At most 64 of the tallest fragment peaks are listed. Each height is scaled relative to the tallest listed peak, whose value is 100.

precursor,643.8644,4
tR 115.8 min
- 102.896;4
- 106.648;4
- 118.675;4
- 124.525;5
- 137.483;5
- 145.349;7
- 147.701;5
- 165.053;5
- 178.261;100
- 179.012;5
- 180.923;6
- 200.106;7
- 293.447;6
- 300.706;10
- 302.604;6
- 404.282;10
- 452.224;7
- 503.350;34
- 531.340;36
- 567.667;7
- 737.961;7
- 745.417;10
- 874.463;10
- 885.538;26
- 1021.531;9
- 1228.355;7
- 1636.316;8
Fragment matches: 745.42: y7 | 874.46: y8 | 1021.53: y9 | 404.28: b1 | 503.35: b2 | 885.54: b6
Ranked matches:
1) (tmtpro)-VVPVADIITPNQFEAELLSGR [probable]
Modifications: a TMTpro tag on the N-terminus
Formula: C110[13C]7H191N27[15N]2O35
Mass error: +2.0 ppm
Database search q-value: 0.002
Taxon: Mus musculus
Neutral mass: 2571.428 Da

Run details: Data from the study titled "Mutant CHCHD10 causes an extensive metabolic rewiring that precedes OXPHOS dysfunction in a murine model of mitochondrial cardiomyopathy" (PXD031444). Organism(s): Mus musculus. enzyme=trypsin. The peptide ions were fragmented by HCD; the mass spectrometer was Orbitrap Fusion Lumos.